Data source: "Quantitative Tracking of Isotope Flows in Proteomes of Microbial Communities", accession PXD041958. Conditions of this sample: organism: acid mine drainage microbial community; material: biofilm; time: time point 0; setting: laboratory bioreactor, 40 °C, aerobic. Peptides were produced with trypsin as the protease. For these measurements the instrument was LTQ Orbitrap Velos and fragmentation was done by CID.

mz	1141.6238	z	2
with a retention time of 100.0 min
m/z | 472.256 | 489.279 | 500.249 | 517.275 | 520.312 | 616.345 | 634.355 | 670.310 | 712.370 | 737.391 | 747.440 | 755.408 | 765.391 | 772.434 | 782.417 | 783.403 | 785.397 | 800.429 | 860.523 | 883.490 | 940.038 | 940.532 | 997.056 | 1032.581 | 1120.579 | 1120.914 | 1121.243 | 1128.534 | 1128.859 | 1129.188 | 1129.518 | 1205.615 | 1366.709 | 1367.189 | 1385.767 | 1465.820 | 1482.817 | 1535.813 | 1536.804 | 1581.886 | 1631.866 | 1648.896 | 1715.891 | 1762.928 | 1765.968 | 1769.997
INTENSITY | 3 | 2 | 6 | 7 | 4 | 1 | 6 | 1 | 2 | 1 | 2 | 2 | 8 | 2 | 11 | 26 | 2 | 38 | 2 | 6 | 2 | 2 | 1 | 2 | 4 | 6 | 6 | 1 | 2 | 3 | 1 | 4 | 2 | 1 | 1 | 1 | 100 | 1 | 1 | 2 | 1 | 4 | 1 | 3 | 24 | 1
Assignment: FAANLPSVPPDELALLNPYLK
Match confidence: 99%
Also possible: n/a
Calculated mass: 2281.2358 Da
Intensity explained: 83%
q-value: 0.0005
Order not fixed by the main ion series: F1-A2, P6-S7, P10-A14, P18-K21
Explained peaks: y4 (520.312); y5 +N (634.355); y6 +L (747.440); y7 +L (860.523); y12 (1385.767); y13 +P (1482.817); y14 +V (1581.886); y16 +PS (1765.968); y16++ (883.490); y17++ +L (940.038); y18++ +N (997.056); y19++ +A (1032.581); b5 (517.275); b8 +PSV (800.429); b15 (1535.813); b16 +L (1648.896); b17 +N (1762.928); b5-NH3 (500.249); b8-H2O (782.417); b8-NH3 (783.403); b16-NH3 (1631.866); a5 (489.279); a8 (772.434); y17++ 13C (940.532); b15 13C (1536.804)